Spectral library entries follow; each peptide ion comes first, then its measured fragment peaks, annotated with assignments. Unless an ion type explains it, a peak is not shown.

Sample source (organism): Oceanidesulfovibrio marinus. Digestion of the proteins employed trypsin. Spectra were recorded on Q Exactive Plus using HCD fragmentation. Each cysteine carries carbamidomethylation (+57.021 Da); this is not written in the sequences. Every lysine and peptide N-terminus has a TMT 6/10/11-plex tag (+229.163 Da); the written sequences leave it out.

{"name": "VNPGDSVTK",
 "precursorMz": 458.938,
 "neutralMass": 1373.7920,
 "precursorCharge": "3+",
 "m_z": [230.170, 270.108, 329.238, 376.275, 443.281, 477.322, 576.391, 597.354, 712.382, 781.403, 799.413],
 "relInt": [56, 12, 19, 46, 62, 100, 7, 8, 22, 16, 17],
 "label": ["cleaved tag", "int. PGD", "b1", "y1", "b2", "y2", "y3", "b4", "b5", "b6-H2O", "b6"]}
Posterior probability: 0.99

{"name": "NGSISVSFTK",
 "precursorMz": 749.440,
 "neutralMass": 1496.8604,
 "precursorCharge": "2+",
 "m_z": [120.081, 230.170, 344.213, 376.275, 401.233, 477.322, 488.266, 573.356, 601.349, 624.392, 688.384, 711.424, 740.434, 740.928, 787.452, 897.524, 1154.666],
 "relInt": [8, 100, 16, 34, 8, 13, 16, 7, 14, 8, 14, 25, 17, 31, 10, 17, 8],
 "label": ["imm F", "cleaved tag", "b1", "y1", "b2", "y2", "b3", "a4", "b4", "y3", "b5", "y4", "parent-H2O 2+", "parent-NH3 2+", "b6", "y6", "y9"]}
Posterior probability: 0.99